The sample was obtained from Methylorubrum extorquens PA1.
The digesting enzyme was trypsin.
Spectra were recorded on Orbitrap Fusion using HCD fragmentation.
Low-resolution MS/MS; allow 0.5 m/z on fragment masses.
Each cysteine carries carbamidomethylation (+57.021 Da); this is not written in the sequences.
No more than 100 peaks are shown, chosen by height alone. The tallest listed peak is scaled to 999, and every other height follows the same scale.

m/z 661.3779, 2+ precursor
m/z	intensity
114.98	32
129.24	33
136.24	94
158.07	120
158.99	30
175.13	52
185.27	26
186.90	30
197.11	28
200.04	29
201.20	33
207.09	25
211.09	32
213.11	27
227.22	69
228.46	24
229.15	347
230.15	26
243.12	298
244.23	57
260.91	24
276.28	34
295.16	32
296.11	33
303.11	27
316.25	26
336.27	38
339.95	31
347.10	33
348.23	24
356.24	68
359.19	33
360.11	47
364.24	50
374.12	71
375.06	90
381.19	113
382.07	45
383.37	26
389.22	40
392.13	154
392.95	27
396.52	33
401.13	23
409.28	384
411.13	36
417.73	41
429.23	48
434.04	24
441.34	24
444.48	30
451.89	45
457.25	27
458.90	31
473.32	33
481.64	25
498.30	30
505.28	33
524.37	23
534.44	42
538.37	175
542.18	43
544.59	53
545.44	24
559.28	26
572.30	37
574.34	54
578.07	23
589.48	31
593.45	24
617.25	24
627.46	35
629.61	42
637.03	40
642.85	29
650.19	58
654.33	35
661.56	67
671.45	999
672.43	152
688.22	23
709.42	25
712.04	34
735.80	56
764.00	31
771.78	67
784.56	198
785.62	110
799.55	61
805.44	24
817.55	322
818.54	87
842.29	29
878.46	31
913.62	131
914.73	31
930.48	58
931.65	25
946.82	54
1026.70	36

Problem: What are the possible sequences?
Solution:
1. (-17.03)-QAILEIPTVAQR: 0.99

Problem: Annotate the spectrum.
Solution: 175.13 [y1 +R], 473.32 [y4 +VAQ], 574.34 [y5 +T], 671.45 [y6 +P], 784.56 [y7 +I], 913.62 [y8 +E], 1026.70 [y9 +L], 409.28 [b4], 538.37 [b5 +E], 158.07 [y1-NH3], 356.24 [y3-H2O], 381.19 [a4], 672.43 [y6 13C], 785.62 [y7 13C], 914.73 [y8 13C]

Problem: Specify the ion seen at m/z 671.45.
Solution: It is y6 at m/z 671.45: the last 6 residues (PTVAQR), charge 1+.

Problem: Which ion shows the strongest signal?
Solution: What appears at m/z 671.45 is y6, namely the last 6 residues (PTVAQR), charge 1+.